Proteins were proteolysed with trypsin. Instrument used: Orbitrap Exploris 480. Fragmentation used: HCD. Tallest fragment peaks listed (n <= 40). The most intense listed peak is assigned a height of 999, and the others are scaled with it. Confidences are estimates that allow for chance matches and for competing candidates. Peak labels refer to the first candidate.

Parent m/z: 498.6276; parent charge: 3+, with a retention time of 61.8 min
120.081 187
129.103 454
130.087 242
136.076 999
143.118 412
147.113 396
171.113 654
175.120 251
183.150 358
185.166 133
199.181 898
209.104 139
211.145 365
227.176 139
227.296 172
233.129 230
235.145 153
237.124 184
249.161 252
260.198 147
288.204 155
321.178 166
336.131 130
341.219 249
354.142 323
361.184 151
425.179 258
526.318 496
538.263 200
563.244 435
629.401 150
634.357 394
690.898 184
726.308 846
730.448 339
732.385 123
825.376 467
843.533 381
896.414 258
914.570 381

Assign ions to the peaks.
mz,ion
129.103,y1-H2O
130.087,y1-NH3
147.113,y1
199.181,a2
227.176,b2
260.198,y2
336.131,internal SEH-H2O
354.142,internal SEH
425.179,internal SEHA
526.318,y9^2
629.401,y5
634.357,y11^2
690.898,y12^2
730.448,y6
843.533,y7
914.570,y8

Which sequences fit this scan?
  LISEHALTLQQIK (confident, 99%)